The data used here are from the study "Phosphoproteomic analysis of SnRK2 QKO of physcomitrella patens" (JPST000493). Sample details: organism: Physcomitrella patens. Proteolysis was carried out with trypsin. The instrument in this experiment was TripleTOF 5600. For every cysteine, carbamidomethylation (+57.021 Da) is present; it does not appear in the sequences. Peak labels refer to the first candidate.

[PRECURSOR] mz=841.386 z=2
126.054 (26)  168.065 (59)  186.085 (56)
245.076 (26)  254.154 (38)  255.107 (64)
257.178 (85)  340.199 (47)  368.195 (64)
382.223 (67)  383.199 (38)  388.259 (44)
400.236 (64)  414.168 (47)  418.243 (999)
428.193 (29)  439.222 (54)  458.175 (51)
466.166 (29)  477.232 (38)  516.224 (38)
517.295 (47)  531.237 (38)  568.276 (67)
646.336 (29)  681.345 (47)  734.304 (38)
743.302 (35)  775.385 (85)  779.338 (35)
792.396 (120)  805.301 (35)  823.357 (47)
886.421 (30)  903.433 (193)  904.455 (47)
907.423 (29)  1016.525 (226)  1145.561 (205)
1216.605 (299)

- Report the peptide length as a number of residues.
  Length: 15 residues.

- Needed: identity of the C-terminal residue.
  K = lysine.

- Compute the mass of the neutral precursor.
  It is 1680.757 Da, since (m/z − 1.00728) × 2 gives that value.

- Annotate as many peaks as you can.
  m/z 388.259: y4
m/z 517.295: y5 +E
m/z 646.336: y6 +E
m/z 775.385: y7 +E
m/z 903.433: y8 +Q
m/z 1016.525: y9 +I
m/z 1145.561: y10 +E
m/z 1216.605: y11 +A
m/z 186.085: b2 +AN
m/z 466.166: b4 +S(+79.97)L
m/z 779.338: b7 +AEI
m/z 886.421: y8-NH3
m/z 255.107: b3-H3PO4
m/z 368.195: b4-H3PO4
m/z 439.222: b5-H3PO4
m/z 568.276: b6-H3PO4
m/z 681.345: b7-H3PO4
m/z 792.396: p-H3PO4 2+

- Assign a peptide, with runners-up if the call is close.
  ANS(+79.97)LAEIQEEEAAVK [confident]

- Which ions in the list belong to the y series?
  y4, y5, y6, y7, y8, y9, y10 and y11.

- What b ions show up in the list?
  b2, b4 and b7.

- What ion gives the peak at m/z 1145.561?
  What appears at m/z 1145.561 is y10, namely the last 10 residues (EIQEEEAAVK), charge 1+.